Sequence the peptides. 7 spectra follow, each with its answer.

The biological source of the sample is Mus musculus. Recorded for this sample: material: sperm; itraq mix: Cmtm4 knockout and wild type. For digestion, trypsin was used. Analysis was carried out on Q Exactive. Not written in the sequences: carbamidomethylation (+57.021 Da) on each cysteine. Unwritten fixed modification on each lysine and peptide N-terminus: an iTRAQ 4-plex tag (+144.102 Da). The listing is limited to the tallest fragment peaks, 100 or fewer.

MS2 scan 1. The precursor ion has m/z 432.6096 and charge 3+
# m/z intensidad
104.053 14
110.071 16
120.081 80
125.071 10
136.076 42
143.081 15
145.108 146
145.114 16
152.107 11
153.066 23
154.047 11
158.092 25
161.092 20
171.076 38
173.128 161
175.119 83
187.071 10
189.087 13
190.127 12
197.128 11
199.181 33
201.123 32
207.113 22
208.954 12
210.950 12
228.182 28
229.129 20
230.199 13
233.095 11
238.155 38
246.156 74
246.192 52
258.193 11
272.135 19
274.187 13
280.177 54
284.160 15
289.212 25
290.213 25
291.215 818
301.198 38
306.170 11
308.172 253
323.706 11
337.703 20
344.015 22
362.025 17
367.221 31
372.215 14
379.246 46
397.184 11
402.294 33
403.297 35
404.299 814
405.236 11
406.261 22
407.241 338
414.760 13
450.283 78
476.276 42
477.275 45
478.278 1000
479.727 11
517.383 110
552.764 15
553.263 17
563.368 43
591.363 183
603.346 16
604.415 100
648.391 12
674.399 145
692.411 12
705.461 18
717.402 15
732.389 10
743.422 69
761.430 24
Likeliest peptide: YVALTSLLK
Match confidence: confident, 99%
Peak labels: imm Y at 136.076, cleaved tag at 145.108, internal TS-CO at 161.092, internal TS-H2O at 171.076, internal SL-CO at 173.128, internal TS at 189.087, internal SL at 201.123, y1-NH3+ at 274.187, a1+ at 280.177, y1+ at 291.215, b1+ at 308.172, a2+ at 379.246, y2+ at 404.299, b2+ at 407.241, a3+ at 450.283, b3+ at 478.278, y3+ at 517.383, a4+ at 563.368, b4+ at 591.363, y4+ at 604.415, b5-H2O+ at 674.399, b5+ at 692.411, y5+ at 705.461, b6-H2O+ at 761.430

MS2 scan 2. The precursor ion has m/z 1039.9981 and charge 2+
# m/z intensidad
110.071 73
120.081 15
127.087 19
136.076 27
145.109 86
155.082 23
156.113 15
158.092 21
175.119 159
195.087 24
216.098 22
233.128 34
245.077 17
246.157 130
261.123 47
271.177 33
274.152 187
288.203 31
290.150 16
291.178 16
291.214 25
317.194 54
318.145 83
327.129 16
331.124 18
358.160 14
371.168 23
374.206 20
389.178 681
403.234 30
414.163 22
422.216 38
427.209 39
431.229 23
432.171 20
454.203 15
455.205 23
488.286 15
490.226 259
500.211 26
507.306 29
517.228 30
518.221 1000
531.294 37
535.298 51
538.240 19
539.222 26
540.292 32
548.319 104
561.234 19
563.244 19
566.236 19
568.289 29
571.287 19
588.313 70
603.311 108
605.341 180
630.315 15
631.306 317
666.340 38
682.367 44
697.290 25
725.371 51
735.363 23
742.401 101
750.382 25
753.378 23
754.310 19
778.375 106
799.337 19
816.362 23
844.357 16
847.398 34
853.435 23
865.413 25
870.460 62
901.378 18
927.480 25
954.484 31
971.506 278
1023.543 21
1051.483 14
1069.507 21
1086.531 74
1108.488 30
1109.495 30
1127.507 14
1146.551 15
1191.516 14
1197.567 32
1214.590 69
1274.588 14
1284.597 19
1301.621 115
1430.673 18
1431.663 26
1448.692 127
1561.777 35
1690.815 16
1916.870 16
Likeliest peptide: EDEIFSQDTQHGPYLR
Match confidence: confident, 99%
Peak labels: imm H at 110.071, imm F at 120.081, internal GP-CO at 127.087, imm Y at 136.076, cleaved tag at 145.109, internal GP at 155.082, y1-NH3+ at 158.092, y1+ at 175.119, internal HG at 195.087, internal SQ at 216.098, internal PY-CO at 233.128, internal DE at 245.077, a1+ at 246.157, internal PY at 261.123, y2-NH3+ at 271.177, b1+ at 274.152, y2+ at 288.203, internal GPY at 318.145, internal SQD at 331.124, internal DEI at 358.160, b2-H2O+ at 371.168, internal PYL at 374.206, b2+ at 389.178, internal GPYL at 431.229, internal SQDT at 432.171, internal HGPY at 455.205, a3+ at 490.226, b3-H2O+ at 500.211, b3+ at 518.221, y4-NH3+ at 531.294, y4+ at 548.319, y5-NH3+ at 588.313, a4+ at 603.311, y5+ at 605.341, b4+ at 631.306, y6-NH3+ at 725.371, y6+ at 742.401, a5+ at 750.382, b5+ at 778.375, b6-H2O+ at 847.398, y7-NH3+ at 853.435, b6+ at 865.413, y7+ at 870.460, y8-NH3+ at 954.484, y8+ at 971.506, y9-NH3+ at 1069.507, y9+ at 1086.531, b8+ at 1108.488, b8+ M+1 at 1109.495, y10-NH3+ at 1197.567, y10+ at 1214.590, y11-NH3+ at 1284.597, y11+ at 1301.621, y12-H2O+ at 1430.673, y12-NH3+ at 1431.663, y12+ at 1448.692, y13+ at 1561.777, y14+ at 1690.815

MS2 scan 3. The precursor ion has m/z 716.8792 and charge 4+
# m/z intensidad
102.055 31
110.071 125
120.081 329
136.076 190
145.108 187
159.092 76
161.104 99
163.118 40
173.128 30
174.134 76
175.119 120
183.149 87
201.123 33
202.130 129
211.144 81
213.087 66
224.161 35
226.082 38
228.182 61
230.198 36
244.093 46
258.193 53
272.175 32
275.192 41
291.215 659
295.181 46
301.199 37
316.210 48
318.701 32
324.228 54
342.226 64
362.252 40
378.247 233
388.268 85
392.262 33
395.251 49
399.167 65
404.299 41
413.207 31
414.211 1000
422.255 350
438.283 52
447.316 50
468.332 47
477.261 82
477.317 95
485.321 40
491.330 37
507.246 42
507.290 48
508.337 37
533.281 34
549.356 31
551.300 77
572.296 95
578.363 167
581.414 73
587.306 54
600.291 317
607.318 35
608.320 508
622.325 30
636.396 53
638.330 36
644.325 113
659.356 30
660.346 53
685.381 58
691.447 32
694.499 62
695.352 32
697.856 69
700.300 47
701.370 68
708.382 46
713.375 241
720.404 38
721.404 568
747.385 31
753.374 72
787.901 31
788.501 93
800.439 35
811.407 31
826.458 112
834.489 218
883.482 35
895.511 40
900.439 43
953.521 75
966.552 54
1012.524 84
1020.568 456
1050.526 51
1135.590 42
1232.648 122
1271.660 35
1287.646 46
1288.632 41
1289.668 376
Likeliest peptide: IHLQTTDYGNFLANETNPLTVSK
Match confidence: confident, 99%
Peak labels: imm E at 102.055, imm H at 110.071, imm F at 120.081, imm Y at 136.076, cleaved tag at 145.108, a1+ at 230.198, b1+ at 258.193, y1+ at 291.215, b4++ at 318.701, y2+ at 378.247, b2+ at 395.251, b7++ at 477.261, y3+ at 477.317, b3+ at 508.337, y4+ at 578.363, b9++ at 587.306, b4+ at 636.396, b10++ at 644.325, y11++ at 659.356, y5+ at 691.447, y6+ at 788.501, b7+ at 953.521, b10+ at 1287.646

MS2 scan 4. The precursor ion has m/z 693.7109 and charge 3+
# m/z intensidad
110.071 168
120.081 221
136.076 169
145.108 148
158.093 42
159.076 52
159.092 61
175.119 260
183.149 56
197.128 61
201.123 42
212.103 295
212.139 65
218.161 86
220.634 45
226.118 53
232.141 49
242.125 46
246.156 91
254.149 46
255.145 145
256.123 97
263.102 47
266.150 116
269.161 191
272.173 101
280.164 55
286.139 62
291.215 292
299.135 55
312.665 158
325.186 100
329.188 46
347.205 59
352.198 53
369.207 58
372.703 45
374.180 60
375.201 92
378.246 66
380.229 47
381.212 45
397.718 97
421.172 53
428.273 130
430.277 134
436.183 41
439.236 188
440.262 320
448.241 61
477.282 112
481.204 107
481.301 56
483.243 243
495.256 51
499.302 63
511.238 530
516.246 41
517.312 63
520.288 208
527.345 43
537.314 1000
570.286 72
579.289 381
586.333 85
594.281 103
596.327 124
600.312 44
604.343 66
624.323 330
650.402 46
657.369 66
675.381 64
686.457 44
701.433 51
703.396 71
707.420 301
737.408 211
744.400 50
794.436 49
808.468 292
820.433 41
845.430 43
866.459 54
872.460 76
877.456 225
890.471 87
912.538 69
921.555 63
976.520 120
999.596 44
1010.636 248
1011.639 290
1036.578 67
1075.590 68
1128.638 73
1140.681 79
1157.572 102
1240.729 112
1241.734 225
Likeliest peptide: DNHLLGTFDLTGIPPAPR at M+1
Match confidence: probable, 90%
Peak labels: imm H at 110.071, imm F at 120.081, cleaved tag at 145.108, y1-NH3+ at 158.093, internal GT at 159.076, y1+ at 175.119, y4++ at 220.634, a1+ at 232.141, y2-NH3+ at 255.145, b3++ at 256.123, internal FD at 263.102, internal PPA at 266.150, y5++ at 269.161, y2+ at 272.173, b4++ at 312.665, b5++ at 369.207, b2+ at 374.180, b6++ at 397.718, internal GTFD at 421.172, b7-H2O++ at 439.236, y4+ at 440.262, b7++ at 448.241, a3+ at 483.243, b3+ at 511.238, y5-NH3+ at 520.288, y5+ at 537.314, b9-H2O++ at 570.286, b9++ at 579.289, a4+ at 596.327, b4+ at 624.323, y6+ at 650.402, y7+ at 707.420, b5+ at 737.408, b6+ at 794.436, y8+ at 808.468, y9+ at 921.555, y10+ at 1036.578, b9+ at 1157.572

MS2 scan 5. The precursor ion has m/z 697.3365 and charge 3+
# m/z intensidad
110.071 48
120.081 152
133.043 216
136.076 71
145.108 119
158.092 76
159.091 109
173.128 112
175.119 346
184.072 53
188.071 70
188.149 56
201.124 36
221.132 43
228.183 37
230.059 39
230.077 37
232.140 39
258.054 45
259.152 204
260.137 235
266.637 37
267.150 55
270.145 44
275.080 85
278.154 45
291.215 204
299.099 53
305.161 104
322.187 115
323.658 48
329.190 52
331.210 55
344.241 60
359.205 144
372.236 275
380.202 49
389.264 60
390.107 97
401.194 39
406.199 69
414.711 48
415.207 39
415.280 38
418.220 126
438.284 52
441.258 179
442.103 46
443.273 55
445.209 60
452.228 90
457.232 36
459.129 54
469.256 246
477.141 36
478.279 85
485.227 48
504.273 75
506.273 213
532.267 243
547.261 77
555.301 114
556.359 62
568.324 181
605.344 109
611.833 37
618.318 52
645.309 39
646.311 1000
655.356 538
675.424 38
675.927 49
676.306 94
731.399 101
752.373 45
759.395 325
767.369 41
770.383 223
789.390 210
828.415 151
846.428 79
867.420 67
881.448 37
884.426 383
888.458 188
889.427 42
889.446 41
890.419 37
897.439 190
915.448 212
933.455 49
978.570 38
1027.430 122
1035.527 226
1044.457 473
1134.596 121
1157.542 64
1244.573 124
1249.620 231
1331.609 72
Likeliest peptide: NICNLSSLCNDSVFFR
Match confidence: confident, 99%
Peak labels: imm F at 120.081, imm C(cam) at 133.043, cleaved tag at 145.108, y1-NH3+ at 158.092, internal LS-CO at 173.128, y1+ at 175.119, internal LS at 201.124, internal ND at 230.077, b1+ at 259.152, internal CN at 275.080, y2-NH3+ at 305.161, y2+ at 322.187, a2+ at 344.241, b2+ at 372.236, internal CND at 390.107, y3-NH3+ at 452.228, y3+ at 469.256, internal CNDS at 477.141, a3+ at 504.273, b3+ at 532.267, y4+ at 568.324, a4+ at 618.318, b4+ at 646.311, y5+ at 655.356, a5+ at 731.399, y6-H2O+ at 752.373, b5+ at 759.395, y6+ at 770.383, b6-H2O+ at 828.415, b6+ at 846.428, y7+ at 884.426, b7-H2O+ at 915.448, b7+ at 933.455, y8-NH3+ at 1027.430, y8+ at 1044.457, y9+ at 1157.542, y10+ at 1244.573, y11+ at 1331.609

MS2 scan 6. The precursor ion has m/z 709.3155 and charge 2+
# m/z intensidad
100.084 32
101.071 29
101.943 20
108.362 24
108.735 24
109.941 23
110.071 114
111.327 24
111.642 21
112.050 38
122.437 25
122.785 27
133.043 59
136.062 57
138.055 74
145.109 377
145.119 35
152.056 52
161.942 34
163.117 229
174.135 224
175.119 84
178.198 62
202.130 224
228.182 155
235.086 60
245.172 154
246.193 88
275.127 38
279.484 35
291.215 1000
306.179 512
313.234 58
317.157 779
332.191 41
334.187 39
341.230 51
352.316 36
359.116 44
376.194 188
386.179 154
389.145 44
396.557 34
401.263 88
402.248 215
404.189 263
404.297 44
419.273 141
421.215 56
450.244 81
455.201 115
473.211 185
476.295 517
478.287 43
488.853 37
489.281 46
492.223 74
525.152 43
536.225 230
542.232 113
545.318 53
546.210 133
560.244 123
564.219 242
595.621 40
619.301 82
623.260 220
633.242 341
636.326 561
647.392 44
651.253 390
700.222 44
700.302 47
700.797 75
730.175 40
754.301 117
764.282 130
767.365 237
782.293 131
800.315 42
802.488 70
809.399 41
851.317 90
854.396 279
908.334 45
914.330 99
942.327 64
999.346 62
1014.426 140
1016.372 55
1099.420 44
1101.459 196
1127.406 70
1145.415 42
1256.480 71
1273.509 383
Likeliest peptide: GDSCSMCGQK
Match confidence: probable, 90%
Peak labels: imm Q at 101.071, imm C(cam) at 133.043, cleaved tag at 145.109, a1+ at 174.135, b1+ at 202.130, y1+ at 291.215, b2+ at 317.157, a3+ at 376.194, b3-H2O+ at 386.179, y2-H2O+ at 401.263, y2-NH3+ at 402.248, b3+ at 404.189, y2+ at 419.273, y3+ at 476.295, a4+ at 536.225, y8-H2O++ at 542.232, b4-H2O+ at 546.210, b4+ at 564.219, y4-NH3+ at 619.301, a5+ at 623.260, b5-H2O+ at 633.242, y4+ at 636.326, b5+ at 651.253, parent-H2O++ at 700.302, parent-NH3++ at 700.797, a6+ at 754.301, b6-H2O+ at 764.282, y5+ at 767.365, b6+ at 782.293, y6+ at 854.396, a7+ at 914.330, b7+ at 942.327, b8+ at 999.346, y7+ at 1014.426, y8+ at 1101.459, b9+ at 1127.406

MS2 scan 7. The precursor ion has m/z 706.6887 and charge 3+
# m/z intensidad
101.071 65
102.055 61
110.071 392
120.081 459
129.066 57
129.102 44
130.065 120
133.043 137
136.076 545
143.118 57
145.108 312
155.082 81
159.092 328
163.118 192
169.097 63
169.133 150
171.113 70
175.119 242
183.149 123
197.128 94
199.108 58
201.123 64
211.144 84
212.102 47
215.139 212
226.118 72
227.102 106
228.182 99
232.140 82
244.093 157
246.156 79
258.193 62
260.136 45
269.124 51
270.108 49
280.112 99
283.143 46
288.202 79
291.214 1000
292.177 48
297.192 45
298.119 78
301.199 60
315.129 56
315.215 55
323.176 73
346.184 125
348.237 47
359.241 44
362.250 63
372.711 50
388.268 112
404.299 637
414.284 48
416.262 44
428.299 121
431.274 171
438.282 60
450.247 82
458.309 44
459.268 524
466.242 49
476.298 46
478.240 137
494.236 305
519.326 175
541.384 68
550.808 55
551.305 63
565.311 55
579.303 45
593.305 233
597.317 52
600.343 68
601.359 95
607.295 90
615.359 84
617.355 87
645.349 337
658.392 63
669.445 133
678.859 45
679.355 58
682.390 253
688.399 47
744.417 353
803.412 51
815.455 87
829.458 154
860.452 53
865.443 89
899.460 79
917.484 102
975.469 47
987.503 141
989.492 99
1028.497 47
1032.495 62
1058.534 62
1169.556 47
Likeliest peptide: SNIWVAGDAACFYDIK
Match confidence: confident, 99%
Peak labels: internal AG-CO at 101.071, imm F at 120.081, internal AG at 129.066, imm C(cam) at 133.043, imm Y at 136.076, internal VA-CO at 143.118, cleaved tag at 145.108, imm W at 159.092, internal VA at 171.113, b1+ at 232.140, internal AGD at 244.093, y1+ at 291.214, internal AGDA at 315.129, b2+ at 346.184, y2+ at 404.299, a3+ at 431.274, b3+ at 459.268, y3+ at 519.326, a4+ at 617.355, b4+ at 645.349, y4+ at 682.390, b5+ at 744.417, b6+ at 815.455, y5+ at 829.458, b8+ at 987.503, y6+ at 989.492, b9+ at 1058.534